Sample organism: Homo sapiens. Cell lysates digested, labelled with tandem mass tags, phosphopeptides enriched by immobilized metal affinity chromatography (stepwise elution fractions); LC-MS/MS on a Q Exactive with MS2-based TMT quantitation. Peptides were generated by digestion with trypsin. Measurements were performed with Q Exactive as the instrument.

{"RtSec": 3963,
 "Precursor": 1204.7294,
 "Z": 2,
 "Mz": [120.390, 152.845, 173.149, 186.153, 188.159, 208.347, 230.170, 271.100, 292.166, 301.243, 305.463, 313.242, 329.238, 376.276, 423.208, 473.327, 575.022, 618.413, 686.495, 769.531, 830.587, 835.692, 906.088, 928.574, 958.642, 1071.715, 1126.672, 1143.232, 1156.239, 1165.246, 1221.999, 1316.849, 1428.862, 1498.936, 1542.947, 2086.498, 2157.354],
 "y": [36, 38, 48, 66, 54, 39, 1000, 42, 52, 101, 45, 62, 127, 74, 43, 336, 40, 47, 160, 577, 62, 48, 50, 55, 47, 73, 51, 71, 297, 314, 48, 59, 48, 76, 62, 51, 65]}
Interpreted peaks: 230.17 is whole tag; 769.53 is b3-H3PO4; 473.33 is y2; 686.50 is b2; 329.24 is b1; 301.24 is a1; 376.28 is y1; 1071.72 is y5; 830.59 is y3; 1126.67 is b6-H3PO4; 958.64 is y4
Peptide call: (+229.16)-VK(+229.16)T(+79.97)PEMIIQK(+229.16)PK(+229.16)
Confidence in the match: 99%
PTMs: a TMT 6/10/11-plex tag on the N-terminus, a TMT 6/10/11-plex tag on K2, phosphorylation on T3, a TMT 6/10/11-plex tag on K10 and a TMT 6/10/11-plex tag on K12
Calculated monoisotopic mass: 2407.4449 Da
Explained intensity: 58%
Bonds covered: 7 of 11
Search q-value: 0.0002
Protein: Neuroblast differentiation-associated protein AHNAK (AHNAK, Q09666)
Location: 488-499
Measured neutral mass: 2407.444 Da
Order not fixed by the main ion series: T3-I7